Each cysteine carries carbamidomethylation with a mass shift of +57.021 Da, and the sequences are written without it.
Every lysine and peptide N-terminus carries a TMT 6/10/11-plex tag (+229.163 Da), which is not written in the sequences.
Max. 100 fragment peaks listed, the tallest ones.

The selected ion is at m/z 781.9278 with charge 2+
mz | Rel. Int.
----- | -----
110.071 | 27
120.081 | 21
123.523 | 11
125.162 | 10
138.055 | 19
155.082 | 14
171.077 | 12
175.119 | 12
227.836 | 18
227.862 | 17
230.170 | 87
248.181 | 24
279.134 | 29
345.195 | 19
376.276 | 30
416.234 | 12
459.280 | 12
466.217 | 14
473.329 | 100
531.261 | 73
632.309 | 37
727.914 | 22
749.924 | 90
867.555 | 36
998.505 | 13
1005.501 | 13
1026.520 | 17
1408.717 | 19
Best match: DADTPM[+15.9949]TLPK, 0.99
Elemental formula: C62[13C]8H117N13[15N]2O22S | Calculated mass: 1561.8427 Da | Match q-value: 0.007 | Measured neutral mass: 1561.841 Da | Order not shown by the fragments: P5-L8
Peak annotations: 230.170 is tag ion | 345.195 is b1 | 376.276 is y1 | 416.234 is b2 | 473.329 is y2 | 531.261 is b3 | 632.309 is b4 | 749.924 is precursor-CH4SO(2+) | 867.555 is y6-CH4SO

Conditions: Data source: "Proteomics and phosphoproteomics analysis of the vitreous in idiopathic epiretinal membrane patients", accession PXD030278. Organism(s): Homo sapiens. Sample details: material: vitreous humor. Cleavage enzyme: trypsin. Instrument and fragmentation method: Orbitrap Exploris 480, HCD.